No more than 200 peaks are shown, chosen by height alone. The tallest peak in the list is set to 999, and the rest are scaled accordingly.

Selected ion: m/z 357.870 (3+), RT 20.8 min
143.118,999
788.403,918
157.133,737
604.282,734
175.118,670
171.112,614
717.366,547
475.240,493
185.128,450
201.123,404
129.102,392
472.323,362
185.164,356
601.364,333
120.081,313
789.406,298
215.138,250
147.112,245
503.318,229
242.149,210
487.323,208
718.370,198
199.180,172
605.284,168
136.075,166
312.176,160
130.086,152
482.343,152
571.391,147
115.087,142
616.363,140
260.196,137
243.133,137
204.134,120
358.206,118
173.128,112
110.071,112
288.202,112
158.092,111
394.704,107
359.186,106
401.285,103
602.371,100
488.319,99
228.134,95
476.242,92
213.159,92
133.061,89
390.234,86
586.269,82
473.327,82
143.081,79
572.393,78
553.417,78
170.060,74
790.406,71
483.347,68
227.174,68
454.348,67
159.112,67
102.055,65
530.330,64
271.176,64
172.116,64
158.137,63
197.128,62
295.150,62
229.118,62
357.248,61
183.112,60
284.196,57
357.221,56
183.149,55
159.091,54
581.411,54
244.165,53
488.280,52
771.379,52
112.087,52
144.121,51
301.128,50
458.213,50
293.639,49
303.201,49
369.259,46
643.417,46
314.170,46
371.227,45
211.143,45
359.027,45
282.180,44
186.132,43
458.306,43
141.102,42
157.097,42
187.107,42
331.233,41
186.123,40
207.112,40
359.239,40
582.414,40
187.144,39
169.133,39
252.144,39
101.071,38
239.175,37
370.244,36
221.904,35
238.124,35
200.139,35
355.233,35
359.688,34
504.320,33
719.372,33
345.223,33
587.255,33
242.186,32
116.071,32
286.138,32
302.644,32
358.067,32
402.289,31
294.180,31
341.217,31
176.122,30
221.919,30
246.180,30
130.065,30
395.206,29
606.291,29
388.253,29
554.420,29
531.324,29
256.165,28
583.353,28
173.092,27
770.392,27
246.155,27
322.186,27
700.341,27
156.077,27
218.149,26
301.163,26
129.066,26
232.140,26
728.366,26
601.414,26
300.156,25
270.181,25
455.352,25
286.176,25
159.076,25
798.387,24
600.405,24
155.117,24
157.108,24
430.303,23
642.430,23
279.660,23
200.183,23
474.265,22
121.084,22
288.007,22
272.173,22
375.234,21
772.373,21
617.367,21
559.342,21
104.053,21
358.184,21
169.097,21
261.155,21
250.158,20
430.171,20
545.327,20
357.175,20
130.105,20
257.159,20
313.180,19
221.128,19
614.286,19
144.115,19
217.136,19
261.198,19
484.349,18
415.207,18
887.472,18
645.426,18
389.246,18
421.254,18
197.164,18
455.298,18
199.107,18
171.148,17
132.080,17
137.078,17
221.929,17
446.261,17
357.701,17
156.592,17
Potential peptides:
1) IAVALEYHR - 50%
2) LAVALEYHR - 50%
These differ only by I and L, which have the same mass.
Measured neutral mass: 1070.588 Da
Peaks accounted for for the first candidate:
* 102.055 = Imm-E
* 110.071 = Imm-H
* 112.087 = Imm-R-NH3
* 136.075 = Imm-Y
* 137.078 = Imm-Y isotope
* 156.592 = y2++
* 157.108 = y1-H2O
* 157.133 = a2
* 158.092 = y1-NH3
* 158.137 = a2 isotope
* 175.118 = y1
* 176.122 = y1 isotope
* 185.128 = b2
* 186.132 = b2 isotope
* 238.124 = y3++
* 242.149 = internal AVA
* 284.196 = b3
* 293.639 = y4-H2O++
* 295.150 = y2-NH3
* 302.644 = y4++
* 312.176 = y2
* 313.180 = y2 isotope
* 314.170 = internal ALE
* 355.233 = b4
* 394.704 = y6++
* 395.206 = y6++ isotope
* 430.171 = internal EYH
* 458.213 = y3-NH3
* 475.240 = y3
* 476.242 = y3 isotope
* 586.269 = y4-H2O
* 587.255 = y4-NH3
* 604.282 = y4
* 605.284 = y4 isotope
* 606.291 = y4 2nd isotope
* 700.341 = y5-NH3
* 717.366 = y5
* 718.370 = y5 isotope
* 719.372 = y5 2nd isotope
* 770.392 = y6-H2O
* 771.379 = y6-NH3
* 788.403 = y6
* 789.406 = y6 isotope
* 790.406 = y6 2nd isotope
* 887.472 = y7

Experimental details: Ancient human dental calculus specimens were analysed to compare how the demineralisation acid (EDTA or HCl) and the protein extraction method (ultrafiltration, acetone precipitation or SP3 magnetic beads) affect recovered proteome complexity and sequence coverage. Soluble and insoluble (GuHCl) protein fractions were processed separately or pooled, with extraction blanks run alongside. Recorded for this sample: organism: Homo sapiens; material: ancient dental calculus; protein fraction: insoluble (GuHCl). The proteins had been digested by trypsin.